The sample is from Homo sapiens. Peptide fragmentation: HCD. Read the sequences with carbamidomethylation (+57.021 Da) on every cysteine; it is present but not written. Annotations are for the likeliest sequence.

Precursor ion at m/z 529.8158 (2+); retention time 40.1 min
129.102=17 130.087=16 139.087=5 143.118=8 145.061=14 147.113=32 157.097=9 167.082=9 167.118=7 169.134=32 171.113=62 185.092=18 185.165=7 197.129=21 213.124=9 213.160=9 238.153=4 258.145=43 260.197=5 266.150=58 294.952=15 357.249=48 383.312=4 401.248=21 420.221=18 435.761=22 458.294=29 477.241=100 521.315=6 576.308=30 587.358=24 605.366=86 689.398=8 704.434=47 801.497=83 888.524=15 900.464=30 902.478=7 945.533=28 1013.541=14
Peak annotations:
- y_1 +K, 147.113
- y_2 +I, 260.197
- y_3 +P, 357.249
- y_4 +T, 458.294
- y_5 +F, 605.366
- y_6 +V, 704.434
- y_7(2+) +P, 401.248
- y_8 +S, 888.524
- y_9 +G, 945.533
- b_2 +LG, 171.113
- b_3 +S, 258.145
- y_1-H2O, 129.102
- y_1-NH3, 130.087
- y_5-H2O, 587.358
- y_8-H2O(2+), 435.761
- a_2, 143.118
- int. GS, 145.061
- int. SP-CO, 157.097
- int. SP-H2O, 167.082
- int. PV-CO, 169.134
- int. SP, 185.092
- int. PV, 197.129
Call: LGSPVFTPIK (confidence 0.99)
Mods: none; Formula: C51H83N11O13; Share of listed intensity explained: 59%; Cleavages seen: 9 of 9; Source protein: Glycolipid transfer protein (GLTP, Q9NZD2); Protein positions: 37-46; Protein's organism: Homo sapiens; Order not shown by the fragments: none